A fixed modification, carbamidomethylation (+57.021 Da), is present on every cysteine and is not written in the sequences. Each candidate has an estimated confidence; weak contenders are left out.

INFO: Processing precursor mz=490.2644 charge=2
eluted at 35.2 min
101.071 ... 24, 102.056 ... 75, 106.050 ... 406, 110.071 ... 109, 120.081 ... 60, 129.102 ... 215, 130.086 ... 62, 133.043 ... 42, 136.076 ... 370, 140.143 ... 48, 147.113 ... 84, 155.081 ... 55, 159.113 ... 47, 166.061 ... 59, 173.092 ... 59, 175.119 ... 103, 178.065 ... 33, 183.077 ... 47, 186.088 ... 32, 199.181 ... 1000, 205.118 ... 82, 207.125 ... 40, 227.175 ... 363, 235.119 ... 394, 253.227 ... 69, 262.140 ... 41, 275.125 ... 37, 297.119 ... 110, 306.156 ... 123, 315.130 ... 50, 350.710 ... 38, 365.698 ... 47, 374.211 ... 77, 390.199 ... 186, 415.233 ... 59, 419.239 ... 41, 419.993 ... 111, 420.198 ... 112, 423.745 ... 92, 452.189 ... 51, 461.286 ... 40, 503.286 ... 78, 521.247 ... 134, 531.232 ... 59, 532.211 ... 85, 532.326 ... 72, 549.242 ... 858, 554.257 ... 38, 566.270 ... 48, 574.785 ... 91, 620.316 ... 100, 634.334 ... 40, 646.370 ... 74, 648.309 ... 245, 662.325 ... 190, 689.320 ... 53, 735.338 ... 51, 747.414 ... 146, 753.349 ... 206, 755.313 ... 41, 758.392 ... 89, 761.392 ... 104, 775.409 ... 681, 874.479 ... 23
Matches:
  LLPHANEVS (confidence 0.99)
PTMs: none | Monoisotopic mass: 978.5134 Da | Share of listed intensity explained: 58% | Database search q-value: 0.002 | Protein: Apolipoprotein A-IV (APOA4, M3W955) | Observed mass: 978.514 Da | Stretches of unproven order: P3-H4
Ion assignments:
E immonium: 102.056
y1: 106.050
H immonium: 110.071
a2: 199.181
y2: 205.118
b2: 227.175
internal-ANE-H2O: 297.119
internal-PHA: 306.156
internal-ANE: 315.130
internal-LPHA: 419.239
internal-PHAN: 420.198
internal-HANE: 452.189
b4: 461.286
b5: 532.326
internal-PHANE: 549.242
b6: 646.370
internal-PHANEV: 648.309
y7-H2O: 735.338
a7: 747.414
y7: 753.349
b7-NH3: 758.392
b7: 775.409
b8: 874.479

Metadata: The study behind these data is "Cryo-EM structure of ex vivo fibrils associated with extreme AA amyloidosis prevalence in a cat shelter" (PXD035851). Origin (species): Felis catus. The digesting enzyme was trypsin. Instrument: Q Exactive (fragmentation by HCD).